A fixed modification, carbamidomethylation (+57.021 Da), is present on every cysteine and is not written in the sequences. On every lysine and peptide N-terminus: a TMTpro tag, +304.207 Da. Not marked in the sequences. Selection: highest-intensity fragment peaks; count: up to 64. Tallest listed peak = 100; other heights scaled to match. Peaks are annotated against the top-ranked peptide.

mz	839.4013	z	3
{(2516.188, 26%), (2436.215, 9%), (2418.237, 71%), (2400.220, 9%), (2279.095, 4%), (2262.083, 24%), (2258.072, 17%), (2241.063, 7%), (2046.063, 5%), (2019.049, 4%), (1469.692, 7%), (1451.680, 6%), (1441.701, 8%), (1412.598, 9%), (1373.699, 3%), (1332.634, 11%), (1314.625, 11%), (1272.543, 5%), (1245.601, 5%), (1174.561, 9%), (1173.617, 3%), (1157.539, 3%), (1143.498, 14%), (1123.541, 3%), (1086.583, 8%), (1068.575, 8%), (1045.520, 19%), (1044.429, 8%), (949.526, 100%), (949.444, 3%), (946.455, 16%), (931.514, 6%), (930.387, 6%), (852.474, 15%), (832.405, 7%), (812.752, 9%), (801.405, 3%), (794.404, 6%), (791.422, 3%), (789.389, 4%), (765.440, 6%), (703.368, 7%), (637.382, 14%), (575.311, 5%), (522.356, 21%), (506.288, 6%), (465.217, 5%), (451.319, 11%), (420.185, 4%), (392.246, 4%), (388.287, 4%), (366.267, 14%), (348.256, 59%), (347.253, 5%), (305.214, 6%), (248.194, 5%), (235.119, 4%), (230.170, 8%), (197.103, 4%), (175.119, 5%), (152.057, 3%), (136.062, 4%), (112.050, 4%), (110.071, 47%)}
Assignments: 451.319 [y1] | 522.356 [y2] | 637.382 [y3] | 765.440 [y4] | 852.474 [y5] | 949.526 [y6] | 1086.583 [y7] | 1173.617 [y8] | 1373.699 [y10] | 392.246 [b1] | 506.288 [b2] | 930.387 [b5] | 1044.429 [b6] | 1143.498 [b7] | 1272.543 [b8] | 931.514 [y6-H2O] | 1068.575 [y7-H2O] | 575.311 [b3-H3PO4] | 703.368 [b4-H3PO4] | 832.405 [b5-H3PO4] | 946.455 [b6-H3PO4] | 1045.520 [b7-H3PO4] | 1174.561 [b8-H3PO4] | 1245.601 [b9-H3PO4] | 1332.634 [b10-H3PO4] | 1412.598 [b10-H2O] | 1469.692 [b11-H3PO4] | 2516.188 [p] | 235.119 [HP internal] | 110.071 [H immonium] | 305.214 [tag ion]
Likeliest peptide: SNS[+79.9663]QENVEASHPSQDAK (confidence 99%)
PTMs: phosphorylation on S3 | Matched intensity: 56% | Backbone bonds with an ion: 14 of 16 | Residues whose order the peaks leave open: S3-E5

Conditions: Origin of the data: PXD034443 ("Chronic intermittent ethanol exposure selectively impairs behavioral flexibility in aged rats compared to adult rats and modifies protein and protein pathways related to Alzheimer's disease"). The sample was obtained from Rattus norvegicus. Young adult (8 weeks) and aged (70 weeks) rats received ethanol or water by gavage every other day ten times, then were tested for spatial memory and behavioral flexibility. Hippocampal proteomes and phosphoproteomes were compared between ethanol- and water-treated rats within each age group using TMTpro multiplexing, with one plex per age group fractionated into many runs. The sample: material: hippocampus; time: aged (70 weeks old at start); extract: phosphopeptide enrichment; tmt mix: ethanol gavage and water gavage rats; fraction: 5. Enzyme: trypsin. The spectra were recorded on Q Exactive HF.